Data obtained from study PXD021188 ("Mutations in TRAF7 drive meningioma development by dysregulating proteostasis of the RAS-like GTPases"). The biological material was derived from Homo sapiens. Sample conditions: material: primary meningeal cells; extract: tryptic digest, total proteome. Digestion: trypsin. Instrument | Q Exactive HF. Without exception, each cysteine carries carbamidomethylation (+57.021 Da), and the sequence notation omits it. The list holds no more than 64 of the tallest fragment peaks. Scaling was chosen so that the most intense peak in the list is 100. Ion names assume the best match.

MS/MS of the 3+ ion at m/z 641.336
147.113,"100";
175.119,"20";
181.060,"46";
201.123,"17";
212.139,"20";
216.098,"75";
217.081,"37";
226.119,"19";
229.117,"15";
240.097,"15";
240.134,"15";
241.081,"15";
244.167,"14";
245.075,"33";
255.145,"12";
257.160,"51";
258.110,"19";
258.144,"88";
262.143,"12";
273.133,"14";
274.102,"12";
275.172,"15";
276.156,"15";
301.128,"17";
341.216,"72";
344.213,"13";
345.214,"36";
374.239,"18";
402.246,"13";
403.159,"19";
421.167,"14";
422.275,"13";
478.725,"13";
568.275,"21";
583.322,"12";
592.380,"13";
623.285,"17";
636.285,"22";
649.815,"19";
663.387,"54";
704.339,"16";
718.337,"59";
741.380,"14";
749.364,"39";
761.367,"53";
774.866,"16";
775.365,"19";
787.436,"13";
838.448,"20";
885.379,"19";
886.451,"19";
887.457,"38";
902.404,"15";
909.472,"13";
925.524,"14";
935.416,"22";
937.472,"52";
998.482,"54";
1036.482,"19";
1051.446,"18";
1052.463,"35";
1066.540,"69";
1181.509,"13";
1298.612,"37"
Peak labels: 147.113 [y1] | 275.172 [y2] | 374.239 [y3] | 244.167 [y4 2+] | 787.436 [y6] | 741.380 [b6] | 998.482 [b8] | 568.275 [b9 2+] | 1298.612 [b10] | 649.815 [b10 2+] | 718.337 [b11 2+] | 774.866 [b12 2+] | 257.160 [y2-H2O] | 258.144 [y2-NH3] | 704.339 [y11-NH3 2+] | 341.216 [IVQ internal] | 775.365 [b12 2+ 13C]
First choice: RVLEENQEHYHIVQK
Confidence in the match: 99%
Share of listed intensity explained: 36% | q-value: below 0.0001 | Organism: Homo sapiens | Precursor neutral mass: 1920.986 Da | Residues the ladder does not order: R1-N6, Q7-E8